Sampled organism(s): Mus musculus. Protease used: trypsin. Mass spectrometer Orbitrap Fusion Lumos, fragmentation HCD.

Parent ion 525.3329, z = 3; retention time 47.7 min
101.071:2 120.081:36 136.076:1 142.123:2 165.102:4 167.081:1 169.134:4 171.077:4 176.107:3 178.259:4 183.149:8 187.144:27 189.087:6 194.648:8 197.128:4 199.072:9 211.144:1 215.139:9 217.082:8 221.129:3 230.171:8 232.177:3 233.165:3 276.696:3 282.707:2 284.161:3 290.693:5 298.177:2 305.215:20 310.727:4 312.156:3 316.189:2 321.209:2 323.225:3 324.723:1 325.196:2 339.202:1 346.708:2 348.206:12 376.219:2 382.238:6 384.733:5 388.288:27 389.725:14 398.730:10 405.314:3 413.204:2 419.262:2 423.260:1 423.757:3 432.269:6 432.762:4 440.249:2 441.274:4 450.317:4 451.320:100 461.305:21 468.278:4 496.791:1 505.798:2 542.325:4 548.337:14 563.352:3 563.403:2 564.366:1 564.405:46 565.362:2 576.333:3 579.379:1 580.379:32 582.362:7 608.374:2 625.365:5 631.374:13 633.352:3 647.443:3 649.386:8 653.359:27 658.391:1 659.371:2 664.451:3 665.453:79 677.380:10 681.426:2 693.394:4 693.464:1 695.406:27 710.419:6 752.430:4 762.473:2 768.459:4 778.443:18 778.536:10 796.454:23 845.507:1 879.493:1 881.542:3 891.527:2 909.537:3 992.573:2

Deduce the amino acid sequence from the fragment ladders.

In neutral form, the 3+ precursor at m/z 525.3329 has a mass of 1572.977 Da.

Start at 19.018 (water plus a proton) and follow the y series from the C-terminus:
y1 451.320: +432.302 = K(+304.21)
y2 564.405: +113.085 = L/I
y3 665.453: +101.048 = T
y4 778.536: +113.083 = L/I
The whole peptide (MH+) lies 795.45 above the last y ion, matching residues left unassigned

Start at 1.007 (a proton) and follow the b series from the N-terminus:
b2 580.379: +579.372 = a gap (could be F + K(+304.21), in either order)
b3 695.406: +115.027 = D
b4 796.454: +101.048 = T
b5 909.537: +113.083 = L/I
From the final b ion to the whole peptide (MH+ minus water): 646.44 = residues left unassigned

Together the steps give [579.372]DTLTLK(tmtpro), with each open stretch written as its mass. Any L could be I.

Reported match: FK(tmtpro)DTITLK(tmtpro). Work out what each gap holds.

FK(tmtpro) weighs 579.371, for the gap of 579.372.
Peptide mass: 1572.974 Da (calculated).

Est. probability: 0.99
Assignments:
mz,ion
120.081,imm F
187.144,int TI-CO
189.087,int DT-CO
197.128,int TI-H2O
199.072,int DT-H2O
215.139,int TI
217.082,int DT
282.707,y2(2+)
290.693,b2(2+)
298.177,int TIT-H2O
305.215,cleaved tag
316.189,int TIT
339.202,b3-H2O(2+)
348.206,b3(2+)
389.725,b4-H2O(2+)
398.730,b4(2+)
451.320,y1
496.791,b6-H2O(2+)
505.798,b6(2+)
548.337,int K(tmtpro)D
563.352,b2-NH3
564.405,y2
580.379,b2
631.374,int K(tmtpro)DT-H2O
647.443,y3-H2O
649.386,int K(tmtpro)DT
665.453,y3
695.406,b3
762.473,int K(tmtpro)DTI
768.459,a4
778.443,b4-H2O
778.536,y4
796.454,b4
881.542,a5
891.527,b5-H2O
909.537,b5
992.573,b6-H2O